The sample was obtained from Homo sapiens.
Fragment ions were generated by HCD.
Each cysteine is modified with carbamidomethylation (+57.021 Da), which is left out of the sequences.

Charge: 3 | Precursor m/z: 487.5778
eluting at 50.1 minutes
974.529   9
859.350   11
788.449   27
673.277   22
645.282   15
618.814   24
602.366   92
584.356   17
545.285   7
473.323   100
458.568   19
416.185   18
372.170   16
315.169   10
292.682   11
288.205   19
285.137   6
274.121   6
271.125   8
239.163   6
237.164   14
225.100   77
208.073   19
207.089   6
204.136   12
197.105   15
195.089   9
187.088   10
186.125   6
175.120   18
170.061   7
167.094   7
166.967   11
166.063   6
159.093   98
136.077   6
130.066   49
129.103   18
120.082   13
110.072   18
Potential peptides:
#1 SHFDWWEGKLR	99%
Monoisotopic mass: 1459.6997 Da; Precursor mass error: +8.1 ppm; Source protein: SH3 domain-containing YSC84-like protein 1 (SH3YL1, Q96HL8); Position in protein: 318-328; Organism: Homo sapiens; Residues the ladder does not order: G8-K9
Fragment assignments:
974.529   9 <y7>
859.350   11 <b6>
788.449   27 <y6>
673.277   22 <b5>
645.282   15 <a5>
618.814   24 <y9^2>
602.366   92 <y5>
584.356   17 <y5-H2O>
545.285   7 <y8^2>
473.323   100 <y4>
458.568   19 <y10^3>
416.185   18 <unknown>
372.170   16 <b3>
315.169   10 <EGK internal>
292.682   11 <y5-H2O^2>
288.205   19 <y2>
285.137   6 <HF internal>
274.121   6 <unknown>
271.125   8 <unknown>
239.163   6 <unknown>
237.164   14 <y4^2>
225.100   77 <b2>
208.073   19 <unknown>
207.089   6 <b2-H2O>
204.136   12 <unknown>
197.105   15 <a2>
195.089   9 <unknown>
187.088   10 <unknown>
186.125   6 <GK internal>
175.120   18 <y1>
170.061   7 <unknown>
167.094   7 <unknown>
166.967   11 <unknown>
166.063   6 <unknown>
159.093   98 <W immonium>
136.077   6 <unknown>
130.066   49 <unknown>
129.103   18 <unknown>
120.082   13 <F immonium>
110.072   18 <H immonium>